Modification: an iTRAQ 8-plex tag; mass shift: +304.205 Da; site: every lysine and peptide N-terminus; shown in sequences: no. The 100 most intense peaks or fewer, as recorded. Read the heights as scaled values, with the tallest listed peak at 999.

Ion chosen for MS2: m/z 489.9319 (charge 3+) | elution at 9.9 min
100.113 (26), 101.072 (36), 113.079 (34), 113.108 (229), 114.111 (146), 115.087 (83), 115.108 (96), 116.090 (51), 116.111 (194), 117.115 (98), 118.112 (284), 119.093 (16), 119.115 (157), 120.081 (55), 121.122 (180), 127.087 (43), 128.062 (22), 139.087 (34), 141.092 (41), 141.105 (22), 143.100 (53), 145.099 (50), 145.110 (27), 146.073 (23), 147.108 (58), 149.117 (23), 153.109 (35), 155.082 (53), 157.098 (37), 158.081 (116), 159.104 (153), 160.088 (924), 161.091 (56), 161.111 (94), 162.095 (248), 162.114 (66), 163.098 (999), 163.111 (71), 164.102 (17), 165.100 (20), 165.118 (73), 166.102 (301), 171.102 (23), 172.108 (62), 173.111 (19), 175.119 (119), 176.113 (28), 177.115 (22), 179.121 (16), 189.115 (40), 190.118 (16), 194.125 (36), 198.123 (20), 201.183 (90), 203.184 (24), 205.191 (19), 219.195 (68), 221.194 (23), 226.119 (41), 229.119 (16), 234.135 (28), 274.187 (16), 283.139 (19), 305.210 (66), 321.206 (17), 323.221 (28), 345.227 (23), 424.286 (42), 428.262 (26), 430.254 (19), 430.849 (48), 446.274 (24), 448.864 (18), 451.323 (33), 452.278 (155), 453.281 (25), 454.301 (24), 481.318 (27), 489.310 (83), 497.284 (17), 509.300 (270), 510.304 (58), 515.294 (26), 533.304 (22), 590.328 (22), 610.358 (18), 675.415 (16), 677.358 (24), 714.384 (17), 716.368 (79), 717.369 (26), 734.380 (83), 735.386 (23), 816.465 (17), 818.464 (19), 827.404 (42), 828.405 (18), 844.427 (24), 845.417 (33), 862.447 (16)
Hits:
* FGPQGSGSTAVR (prob. 99%)
Mods: only the fixed ones
Elemental formula: C56[13C]7H102N19[15N]O20
Precursor mass error: -3.1 ppm
Intensity explained: 34%
Bond coverage: 11 of 11
Observed mass: 1466.774 Da
Peaks accounted for: y1 (175.119), y2 (274.187), y3 (345.227), y4 (446.274), y5 (533.304), y6 (590.328), y7 (677.358), y8 (734.380), y9 (862.447), b1 (452.278), b2 (509.300), y4-H2O (428.262), y5-H2O (515.294), y8-H2O (716.368), y9-H2O (844.427), y9-NH3 (845.417), a1 (424.286), a2 (481.318), imm Q (101.072), reporter ion (113.108), reporter ion (114.111), reporter ion (115.108), reporter ion (116.111), reporter ion (117.115), reporter ion (118.112), reporter ion (119.115), reporter ion (121.122), b1 isotope (453.281), b2 isotope (510.304), y8-H2O isotope (717.369), y8 isotope (735.386)

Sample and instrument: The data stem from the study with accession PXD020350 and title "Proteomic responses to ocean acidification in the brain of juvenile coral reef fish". Origin (species): Acanthochromis polyacanthus. Conditions of this sample: material: whole brain; time: juvenile, 5 weeks old; extract: protein, tryptic peptides, SCX fractionated; mixed channels: control and elevated CO2 (short-term, long-term, inter-generational) for sensitive and tolerant parental phenotypes. Digestion: trypsin. MS used: Q Exactive HF.